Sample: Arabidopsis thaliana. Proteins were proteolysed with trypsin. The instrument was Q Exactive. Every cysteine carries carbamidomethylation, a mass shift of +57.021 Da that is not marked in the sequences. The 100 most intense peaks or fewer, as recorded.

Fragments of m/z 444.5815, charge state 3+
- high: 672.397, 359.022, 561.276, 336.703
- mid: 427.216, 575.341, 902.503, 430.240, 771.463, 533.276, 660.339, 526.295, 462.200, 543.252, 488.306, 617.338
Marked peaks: 488.306 y4 | 575.341 y5 | 672.397 y6 | 336.703 y6(2+) | 771.463 y7 | 902.503 y8 | 561.276 b5 | 660.339 b6 | 543.252 b5-H2O | 533.276 a5 | 462.200 internal-SDKM
Sequence: VSDKMVPSELVK
Est. probability: 90%
Error: +4.5 ppm
Matched intensity: 68%
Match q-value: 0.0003
Precursor neutral mass: 1330.723 Da
Order taken from the database: V1-K4, E9-K12